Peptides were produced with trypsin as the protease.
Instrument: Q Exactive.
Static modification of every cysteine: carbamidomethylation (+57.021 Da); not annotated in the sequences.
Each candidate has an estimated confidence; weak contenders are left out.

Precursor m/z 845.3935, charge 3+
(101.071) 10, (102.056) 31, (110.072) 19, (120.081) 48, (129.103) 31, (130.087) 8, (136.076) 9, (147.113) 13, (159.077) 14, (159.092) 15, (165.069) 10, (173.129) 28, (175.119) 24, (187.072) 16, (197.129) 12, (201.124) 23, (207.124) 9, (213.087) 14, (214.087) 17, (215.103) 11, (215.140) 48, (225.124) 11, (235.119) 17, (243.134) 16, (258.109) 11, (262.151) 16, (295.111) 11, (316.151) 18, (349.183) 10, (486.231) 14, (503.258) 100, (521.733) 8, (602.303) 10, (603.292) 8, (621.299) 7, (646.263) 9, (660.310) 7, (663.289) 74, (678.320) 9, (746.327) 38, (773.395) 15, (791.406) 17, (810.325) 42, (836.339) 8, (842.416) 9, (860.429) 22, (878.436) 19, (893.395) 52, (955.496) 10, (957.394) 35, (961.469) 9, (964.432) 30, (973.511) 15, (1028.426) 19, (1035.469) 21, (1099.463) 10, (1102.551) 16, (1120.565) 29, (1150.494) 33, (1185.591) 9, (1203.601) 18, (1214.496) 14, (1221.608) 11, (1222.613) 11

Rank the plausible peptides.
ELGSPHGISLETVDAAFM[+15.9949]CPGSSR - 0.99

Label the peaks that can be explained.
- a1, 102.056
- imm H, 110.072
- imm F, 120.081
- DA-CO internal, 159.077
- IS-CO internal, 173.129
- y1, 175.119
- DA internal, 187.072
- IS internal, 201.124
- PH-CO internal, 207.124
- VD internal, 215.103
- a2, 215.140
- b2-H2O, 225.124
- PH internal, 235.119
- b2, 243.134
- DAA internal, 258.109
- y2, 262.151
- FM[+15.9949] internal, 295.111
- TVD internal, 316.151
- y3, 349.183
- y5-NH3, 486.231
- y5, 503.258
- b12-H2O 2+, 602.303
- b6-H2O, 603.292
- b6, 621.299
- y6-NH3, 646.263
- b7-H2O, 660.310
- y6, 663.289
- b7, 678.320
- y7-CH4SO, 746.327
- b8-H2O, 773.395
- b8, 791.406
- y7, 810.325
- b9-H2O, 860.429
- b9, 878.436
- y8-CH4SO, 893.395
- y8, 957.394
- y9-CH4SO, 964.432
- b10-H2O, 973.511
- y9, 1028.426
- y10-CH4SO, 1035.469
- y10, 1099.463
- b11-H2O, 1102.551
- b11, 1120.565
- y11-CH4SO, 1150.494
- b12-H2O, 1203.601
- y11, 1214.496
- b12, 1221.608
- b12 13C, 1222.613